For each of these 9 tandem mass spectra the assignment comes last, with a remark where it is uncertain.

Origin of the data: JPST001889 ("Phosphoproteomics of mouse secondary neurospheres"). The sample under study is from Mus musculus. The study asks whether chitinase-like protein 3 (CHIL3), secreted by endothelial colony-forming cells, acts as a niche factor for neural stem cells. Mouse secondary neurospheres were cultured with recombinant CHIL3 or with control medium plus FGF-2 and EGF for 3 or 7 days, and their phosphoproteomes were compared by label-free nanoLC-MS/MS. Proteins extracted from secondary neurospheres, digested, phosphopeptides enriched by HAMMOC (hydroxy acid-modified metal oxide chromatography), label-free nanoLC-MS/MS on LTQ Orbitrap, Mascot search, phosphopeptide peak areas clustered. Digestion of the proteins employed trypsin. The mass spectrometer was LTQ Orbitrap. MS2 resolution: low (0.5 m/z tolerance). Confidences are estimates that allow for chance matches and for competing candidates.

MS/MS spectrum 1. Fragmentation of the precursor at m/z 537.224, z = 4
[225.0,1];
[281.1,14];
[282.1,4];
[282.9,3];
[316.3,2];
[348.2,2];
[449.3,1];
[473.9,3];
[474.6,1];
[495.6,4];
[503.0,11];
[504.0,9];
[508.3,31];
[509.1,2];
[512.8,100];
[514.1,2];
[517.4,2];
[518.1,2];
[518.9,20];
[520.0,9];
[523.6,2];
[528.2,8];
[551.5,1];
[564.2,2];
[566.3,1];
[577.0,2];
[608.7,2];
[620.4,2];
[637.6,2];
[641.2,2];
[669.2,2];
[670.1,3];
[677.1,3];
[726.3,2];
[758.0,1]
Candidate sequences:
#1 HSSHDMLS[Phospho]HSWEGNRER via the M+1 peak (low)
#2 HSSHDMLSHS[Phospho]WEGNRER via the M+1 peak (low)
Too few site-determining ions to place the modification firmly.
Annotated peaks (best match):
m/z 316.3: y5++
m/z 473.9: y7++
m/z 512.8: precursor-H3PO4++++
m/z 518.9: b13-H2O+++
m/z 528.2: y12+++
m/z 564.2: b5
m/z 620.4: y10-H3PO4++
m/z 670.1: y16+++

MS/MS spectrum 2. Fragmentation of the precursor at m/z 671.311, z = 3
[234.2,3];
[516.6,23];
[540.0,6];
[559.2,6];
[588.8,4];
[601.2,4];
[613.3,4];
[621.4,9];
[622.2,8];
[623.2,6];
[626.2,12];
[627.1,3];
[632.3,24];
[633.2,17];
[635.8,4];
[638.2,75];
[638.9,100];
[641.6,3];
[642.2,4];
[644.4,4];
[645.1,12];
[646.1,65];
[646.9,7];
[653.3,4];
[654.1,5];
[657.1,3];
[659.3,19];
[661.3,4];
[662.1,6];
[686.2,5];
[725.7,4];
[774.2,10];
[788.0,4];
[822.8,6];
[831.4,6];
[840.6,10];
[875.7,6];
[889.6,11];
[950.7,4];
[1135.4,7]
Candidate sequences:
#1 RLS[Phospho]ESLHSADENKTESK via the M+1 peak (low)
#2 RLSES[Phospho]LHSADENKTESK via the M+1 peak (very low)
#3 RLSESLHS[Phospho]ADENKTESK via the M+1 peak (very low)
Too few site-determining ions to place the modification firmly.
Annotated peaks (best match):
m/z 234.2: y2
m/z 516.6: b13+++
m/z 540.0: b10-H3PO4++
m/z 588.8: b10++
m/z 638.2: precursor-H3PO4+++
m/z 644.4: b11-H2O++
m/z 661.3: b12-H3PO4++
m/z 725.7: b13-H3PO4++
m/z 774.2: b13++
m/z 788.0: y14++
m/z 840.6: b15-H3PO4++
m/z 889.6: b15++

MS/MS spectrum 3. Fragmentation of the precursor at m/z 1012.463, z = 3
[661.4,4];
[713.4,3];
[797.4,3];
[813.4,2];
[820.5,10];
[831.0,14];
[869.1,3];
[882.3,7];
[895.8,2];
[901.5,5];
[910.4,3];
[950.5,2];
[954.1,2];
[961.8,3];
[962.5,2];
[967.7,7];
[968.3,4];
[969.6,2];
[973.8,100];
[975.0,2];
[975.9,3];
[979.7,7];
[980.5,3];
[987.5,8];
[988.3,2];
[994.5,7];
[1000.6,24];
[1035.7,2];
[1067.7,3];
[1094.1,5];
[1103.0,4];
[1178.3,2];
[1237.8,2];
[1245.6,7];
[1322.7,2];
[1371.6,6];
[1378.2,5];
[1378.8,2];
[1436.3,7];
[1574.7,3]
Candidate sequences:
#1 QGFPDRES[Phospho]PVSDLTSTGLYQDKQEEK via the M+1 peak (medium)
#2 QGFPDRESPVS[Phospho]DLTSTGLYQDKQEEK via the M+1 peak (very low)
Too few site-determining ions to place the modification firmly.
Annotated peaks (best match):
m/z 661.4: y5
m/z 713.4: y12++
m/z 813.4: b7-NH3
m/z 820.5: y14++
m/z 831.0: y21+++
m/z 1067.7: y8
m/z 1103.0: y19++
m/z 1237.8: y10
m/z 1245.6: y21++

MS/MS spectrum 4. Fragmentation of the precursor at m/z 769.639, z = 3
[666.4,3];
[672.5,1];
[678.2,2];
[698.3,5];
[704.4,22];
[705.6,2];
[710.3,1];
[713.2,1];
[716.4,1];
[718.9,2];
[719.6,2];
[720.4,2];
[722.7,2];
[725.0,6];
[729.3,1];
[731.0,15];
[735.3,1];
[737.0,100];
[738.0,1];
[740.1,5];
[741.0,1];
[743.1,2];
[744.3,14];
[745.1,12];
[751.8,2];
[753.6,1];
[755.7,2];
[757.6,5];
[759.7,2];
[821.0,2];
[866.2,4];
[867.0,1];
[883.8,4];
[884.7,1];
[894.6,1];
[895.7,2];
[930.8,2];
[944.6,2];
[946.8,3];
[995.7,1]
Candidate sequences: no peptide assigned

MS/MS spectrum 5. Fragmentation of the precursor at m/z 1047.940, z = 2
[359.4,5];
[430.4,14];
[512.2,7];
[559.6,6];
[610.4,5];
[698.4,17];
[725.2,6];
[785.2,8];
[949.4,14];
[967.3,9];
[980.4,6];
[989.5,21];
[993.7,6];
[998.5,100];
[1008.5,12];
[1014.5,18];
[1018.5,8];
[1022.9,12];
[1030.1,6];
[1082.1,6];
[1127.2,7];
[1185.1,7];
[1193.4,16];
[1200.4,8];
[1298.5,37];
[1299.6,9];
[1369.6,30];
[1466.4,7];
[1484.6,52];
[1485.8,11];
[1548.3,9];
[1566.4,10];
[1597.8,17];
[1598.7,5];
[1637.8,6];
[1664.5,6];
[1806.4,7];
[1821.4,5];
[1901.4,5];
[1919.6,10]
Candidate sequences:
#1 SES[Phospho]LIDASEDS[Phospho]QLEAAIR via the M+1 peak (low)
#2 S[Phospho]ESLIDASEDS[Phospho]QLEAAIR via the M+1 peak (low)
Too few site-determining ions to place the modification firmly.
Annotated peaks (best match):
m/z 359.4: y3
m/z 430.4: y4
m/z 512.2: b5-H3PO4
m/z 610.4: b5
m/z 698.4: b7-H3PO4
m/z 725.2: b6
m/z 785.2: b8-H3PO4
m/z 949.4: y8-H2O
m/z 967.3: y8
m/z 998.5: precursor-H3PO4++
m/z 1127.2: b10
m/z 1193.4: y10-H2O
m/z 1200.4: y11-H3PO4
m/z 1298.5: y11
m/z 1299.6: y11 isotope
m/z 1369.6: y12
m/z 1466.4: y13-H2O
m/z 1484.6: y13
m/z 1485.8: y13 isotope
m/z 1566.4: b14-H3PO4
m/z 1597.8: y14
m/z 1598.7: y14 isotope
m/z 1637.8: b15-H3PO4
m/z 1664.5: b14
m/z 1919.6: b17

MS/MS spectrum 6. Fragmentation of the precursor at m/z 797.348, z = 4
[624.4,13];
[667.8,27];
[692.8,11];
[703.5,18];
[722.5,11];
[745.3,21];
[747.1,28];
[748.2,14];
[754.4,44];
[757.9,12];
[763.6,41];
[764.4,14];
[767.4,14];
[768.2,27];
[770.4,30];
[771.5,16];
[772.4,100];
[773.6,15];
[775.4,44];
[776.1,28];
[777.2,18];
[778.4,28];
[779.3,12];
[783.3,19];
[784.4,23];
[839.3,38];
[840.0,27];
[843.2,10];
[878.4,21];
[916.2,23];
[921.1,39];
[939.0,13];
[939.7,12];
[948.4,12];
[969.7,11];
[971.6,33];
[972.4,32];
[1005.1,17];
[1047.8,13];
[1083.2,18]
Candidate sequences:
#1 GSESSKPWPDATTYGAGSASRAS[Phospho]VSDLS[Phospho]PR via the M+2 peak (very low)
#2 GSESSKPWPDATTYGAGSAS[Phospho]RASVSDLS[Phospho]PR via the M+2 peak (very low)
#3 GSESSKPWPDATTYGAGSASRASVS[Phospho]DLS[Phospho]PR via the M+2 peak (very low)
#4 GSESSKPWPDATTYGAGS[Phospho]ASRASVSDLS[Phospho]PR via the M+2 peak (very low)
Too few site-determining ions to place the modification firmly.
Annotated peaks (best match):
m/z 703.5: y12++
m/z 754.4: y6
m/z 772.4: precursor-H3PO4++++
m/z 775.4: y14++
m/z 839.3: y16++
m/z 921.1: y17++
m/z 969.7: b20++
m/z 971.6: y18++
m/z 1047.8: b21++
m/z 1083.2: b22++

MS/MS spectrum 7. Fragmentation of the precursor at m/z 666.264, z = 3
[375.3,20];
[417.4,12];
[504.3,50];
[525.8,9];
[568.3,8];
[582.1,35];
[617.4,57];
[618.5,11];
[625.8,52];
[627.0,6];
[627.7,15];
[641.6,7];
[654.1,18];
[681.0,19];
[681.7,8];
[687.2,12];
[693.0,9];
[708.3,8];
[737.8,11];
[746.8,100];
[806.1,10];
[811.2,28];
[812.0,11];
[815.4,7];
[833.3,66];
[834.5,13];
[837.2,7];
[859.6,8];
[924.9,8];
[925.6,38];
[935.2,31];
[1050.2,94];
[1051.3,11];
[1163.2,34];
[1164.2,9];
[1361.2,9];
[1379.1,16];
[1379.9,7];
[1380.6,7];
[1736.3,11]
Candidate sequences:
#1 NDS[Phospho]S[Phospho]ELEDLSELEDLK via the M+1 peak (high)
Backbone bonds with an ion: 10 of 15
Annotated peaks:
m/z 375.3: y3
m/z 417.4: y7++
m/z 504.3: y4
m/z 525.8: b8++
m/z 582.1: b9++
m/z 617.4: y5
m/z 618.5: y5 isotope
m/z 625.8: b10++
m/z 641.6: b11-H3PO4++
m/z 681.0: b11-H2O++
m/z 693.0: b5
m/z 737.8: b12-H2O++
m/z 746.8: b12++
m/z 806.1: b6
m/z 811.2: b13++
m/z 815.4: y7-H2O
m/z 833.3: y7
m/z 834.5: y7 isotope
m/z 837.2: b7-H3PO4
m/z 859.6: b14-H2O++
m/z 925.6: b15++
m/z 935.2: b7
m/z 1050.2: b8
m/z 1051.3: b8 isotope
m/z 1163.2: b9
m/z 1164.2: b9 isotope
m/z 1361.2: b11-H2O

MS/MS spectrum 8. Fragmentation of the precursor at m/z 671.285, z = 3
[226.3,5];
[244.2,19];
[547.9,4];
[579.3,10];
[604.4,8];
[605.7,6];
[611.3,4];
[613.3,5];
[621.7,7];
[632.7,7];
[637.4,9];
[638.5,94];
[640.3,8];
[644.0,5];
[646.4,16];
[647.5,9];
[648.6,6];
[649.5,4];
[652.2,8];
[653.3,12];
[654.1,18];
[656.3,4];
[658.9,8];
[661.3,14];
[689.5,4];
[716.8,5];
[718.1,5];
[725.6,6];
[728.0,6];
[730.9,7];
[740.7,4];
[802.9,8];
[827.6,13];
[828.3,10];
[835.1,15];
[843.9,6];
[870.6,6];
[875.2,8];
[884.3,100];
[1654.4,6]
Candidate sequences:
#1 IVETINS[Phospho]DSDS[Phospho]EFGIPK via the M+1 peak (very low)
#2 IVETINS[Phospho]DS[Phospho]DSEFGIPK via the M+1 peak (very low)
#3 IVETINSDS[Phospho]DS[Phospho]EFGIPK via the M+1 peak (very low)
#4 IVET[Phospho]INS[Phospho]DSDSEFGIPK via the M+1 peak (very low)
Too few site-determining ions to place the modification firmly.
Annotated peaks (best match):
m/z 226.3: y2-H2O
m/z 244.2: y2
m/z 638.5: precursor-H3PO4+++
m/z 653.3: b6-NH3
m/z 661.3: b11++
m/z 716.8: b12-H2O++
m/z 725.6: b12++
m/z 827.6: b14++
m/z 835.1: y14++ or b15-H3PO4++
m/z 875.2: b15-H2O++
m/z 884.3: b15++
m/z 1654.4: b14

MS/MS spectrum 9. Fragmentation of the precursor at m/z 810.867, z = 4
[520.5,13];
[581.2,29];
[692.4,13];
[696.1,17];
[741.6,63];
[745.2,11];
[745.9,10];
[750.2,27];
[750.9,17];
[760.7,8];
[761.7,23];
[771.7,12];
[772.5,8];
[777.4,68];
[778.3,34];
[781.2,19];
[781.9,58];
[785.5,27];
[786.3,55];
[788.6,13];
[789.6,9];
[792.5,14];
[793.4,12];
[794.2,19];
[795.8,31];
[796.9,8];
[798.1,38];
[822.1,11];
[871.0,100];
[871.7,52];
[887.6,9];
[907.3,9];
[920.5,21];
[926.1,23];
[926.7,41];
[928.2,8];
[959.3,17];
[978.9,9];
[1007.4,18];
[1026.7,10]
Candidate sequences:
#1 YGGSVGSRSS[Phospho]PPATDPGPVPSS[Phospho]PSQEPPTKR via the M+1 peak (very low)
#2 YGGS[Phospho]VGSRSSPPATDPGPVPSS[Phospho]PSQEPPTKR via the M+1 peak (very low)
#3 YGGSVGSRS[Phospho]SPPATDPGPVPSS[Phospho]PSQEPPTKR via the M+1 peak (very low)
#4 YGGSVGSRSS[Phospho]PPATDPGPVPS[Phospho]SPSQEPPTKR via the M+1 peak (very low)
Too few site-determining ions to place the modification firmly.
Annotated peaks (best match):
m/z 581.2: y16+++ or y5-NH3
m/z 741.6: y21+++ or b15-H2O++
m/z 750.2: b16-H3PO4++ or b15++
m/z 786.3: precursor-H3PO4++++
m/z 822.1: y16-H3PO4++ or y15++
m/z 871.0: y16++
m/z 907.3: y25+++
m/z 959.3: y27+++
m/z 978.9: y18++
m/z 1007.4: y29+++